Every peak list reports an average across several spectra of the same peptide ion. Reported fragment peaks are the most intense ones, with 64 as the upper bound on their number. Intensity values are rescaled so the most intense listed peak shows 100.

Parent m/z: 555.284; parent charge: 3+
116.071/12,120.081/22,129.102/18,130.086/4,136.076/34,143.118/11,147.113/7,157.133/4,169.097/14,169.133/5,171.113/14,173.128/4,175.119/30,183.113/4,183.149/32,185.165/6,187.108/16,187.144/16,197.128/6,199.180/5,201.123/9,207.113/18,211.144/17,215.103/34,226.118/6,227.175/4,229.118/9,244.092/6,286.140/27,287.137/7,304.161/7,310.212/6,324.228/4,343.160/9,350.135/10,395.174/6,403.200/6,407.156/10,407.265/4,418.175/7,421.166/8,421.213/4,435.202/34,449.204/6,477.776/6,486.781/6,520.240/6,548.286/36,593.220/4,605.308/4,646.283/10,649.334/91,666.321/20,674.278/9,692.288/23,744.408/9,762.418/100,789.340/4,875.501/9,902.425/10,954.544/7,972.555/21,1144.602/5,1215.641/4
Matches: {"VDAYAGDPILTLMER": 0.99}
Theoretical neutral mass: 1662.8287 Da | Intensity explained: 72% | Backbone bonds with an ion: 12 of 14 | Residues the ladder does not order: V1-D2, G6-D7
Fragment matches:
136.076 → imm. Y
175.119 → y1
183.149 → internal PI-CO
187.108 → a2
199.180 → internal IL-CO
211.144 → internal PI
215.103 → b2
227.175 → internal IL
244.092 → internal AGD
286.140 → b3
287.137 → y2-NH3
304.161 → y2
324.228 → internal PIL
350.135 → internal DAY
407.156 → internal YAGD
418.175 → y3-NH3
421.166 → internal DAYA
421.213 → a4
435.202 → y3
449.204 → b4
477.776 → y8-H2O^2+
486.781 → y8^2+
520.240 → b5
548.286 → y4
649.334 → y5
674.278 → b7-H2O
692.288 → b7
744.408 → y6-H2O
762.418 → y6
789.340 → b8
875.501 → y7
902.425 → b9
954.544 → y8-H2O
972.555 → y8
1144.602 → y10
1215.641 → y11

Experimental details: The analysed material came from Escherichia coli. Precursors were fragmented using HCD.